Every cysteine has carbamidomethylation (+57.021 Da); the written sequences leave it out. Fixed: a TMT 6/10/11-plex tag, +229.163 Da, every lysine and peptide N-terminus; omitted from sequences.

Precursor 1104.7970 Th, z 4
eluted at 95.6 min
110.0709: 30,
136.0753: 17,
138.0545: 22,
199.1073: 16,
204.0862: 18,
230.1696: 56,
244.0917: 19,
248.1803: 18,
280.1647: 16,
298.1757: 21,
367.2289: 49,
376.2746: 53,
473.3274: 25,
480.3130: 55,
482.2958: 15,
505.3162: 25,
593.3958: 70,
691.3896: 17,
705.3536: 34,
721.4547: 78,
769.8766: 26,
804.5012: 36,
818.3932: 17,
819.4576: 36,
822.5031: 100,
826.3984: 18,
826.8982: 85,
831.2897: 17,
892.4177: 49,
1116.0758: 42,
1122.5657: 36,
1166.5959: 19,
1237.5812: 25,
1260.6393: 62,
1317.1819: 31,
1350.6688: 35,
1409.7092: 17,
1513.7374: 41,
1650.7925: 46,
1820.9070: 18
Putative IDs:
1. HLIQTPSGCGEQ[Deamidated]NMIGMTPTVIAVHYLDSTDQWEK | likely
2. HLIQTPSGCGEQN[Deamidated]MIGMTPTVIAVHYLDSTDQWEK | unlikely
Observed mass: 4415.159 Da
Peak identities (best match): H immonium = 110.07; Y immonium = 136.08; int TP = 199.11; whole tag = 230.17; int Q[Deamidated]N = 244.09; int PTV-18 = 280.16; int PTV = 298.18; b1 = 367.23; y1 = 376.27; b2 = 480.31; int PTVIA = 482.30; y2 = 505.32; b3 = 593.40; y3 = 691.39; b11^2+ = 705.35; b4 = 721.45; b12^2+ = 769.88; b5-18 = 804.50; b13-17^2+ = 818.39; y4 = 819.46; b5 = 822.50; b13^2+ = 826.90; b14^2+ = 892.42; y17^2+ = 1116.08; y7 = 1122.57; y18^2+ = 1166.60; y8 = 1237.58; y20^2+ = 1260.64; y21^2+ = 1317.18; y9 = 1350.67; b11 = 1409.71; y10 = 1513.74; y11 = 1650.79; y13 = 1820.91

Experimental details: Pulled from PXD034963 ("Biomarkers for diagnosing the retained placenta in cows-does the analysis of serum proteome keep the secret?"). Sample: Bos taurus. Sample conditions: material: serum; time: 12-24 h after calving; mixed groups: retained placenta and physiologic puerperium samples plus pooled internal standard. Cleavage enzyme: trypsin. Tandem mass spectra were obtained on Q Exactive.